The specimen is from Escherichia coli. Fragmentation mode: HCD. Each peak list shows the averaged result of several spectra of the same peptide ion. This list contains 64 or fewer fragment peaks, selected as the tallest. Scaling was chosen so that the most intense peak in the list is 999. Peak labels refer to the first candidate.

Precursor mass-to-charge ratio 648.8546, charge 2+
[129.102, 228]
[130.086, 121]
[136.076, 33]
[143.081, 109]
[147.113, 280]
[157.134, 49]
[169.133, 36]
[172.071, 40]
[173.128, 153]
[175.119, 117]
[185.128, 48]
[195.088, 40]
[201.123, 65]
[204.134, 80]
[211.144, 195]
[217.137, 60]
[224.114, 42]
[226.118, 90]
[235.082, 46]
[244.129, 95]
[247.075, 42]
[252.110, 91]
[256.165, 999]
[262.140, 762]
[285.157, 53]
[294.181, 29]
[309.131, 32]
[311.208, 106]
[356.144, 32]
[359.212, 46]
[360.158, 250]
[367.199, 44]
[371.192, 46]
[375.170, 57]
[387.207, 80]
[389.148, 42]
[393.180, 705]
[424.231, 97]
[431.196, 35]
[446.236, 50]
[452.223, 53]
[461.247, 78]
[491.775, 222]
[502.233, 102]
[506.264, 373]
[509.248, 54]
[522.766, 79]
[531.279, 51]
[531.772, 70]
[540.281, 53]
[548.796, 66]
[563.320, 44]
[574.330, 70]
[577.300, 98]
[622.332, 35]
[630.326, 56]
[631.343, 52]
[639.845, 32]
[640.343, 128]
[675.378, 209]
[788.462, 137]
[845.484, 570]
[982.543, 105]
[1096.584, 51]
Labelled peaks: 175.119 is y1, 461.247 is y4, 574.330 is y5, 675.378 is y6, 788.462 is y7, 845.484 is y8, 982.543 is y9, 491.775 is y9^2, 1096.584 is y10, 548.796 is y10^2, 201.123 is b2, 452.223 is b4, 509.248 is b5, 622.332 is b6, 540.281 is y10-NH3^2, 173.128 is a2, 424.231 is a4, 639.845 is precursor-H2O^2, 640.343 is precursor-NH3^2, 309.131 is internal NHG
Peptide candidates:
1. SLNHGLTLSQAR (near certain)
Chemical formula: C54H93N19O18 | Monoisotopic mass: 1295.6946 Da | Intensity explained: 28% | Bond coverage: 8 of 11 | Residues whose order the peaks leave open: S1-L2, S9-A11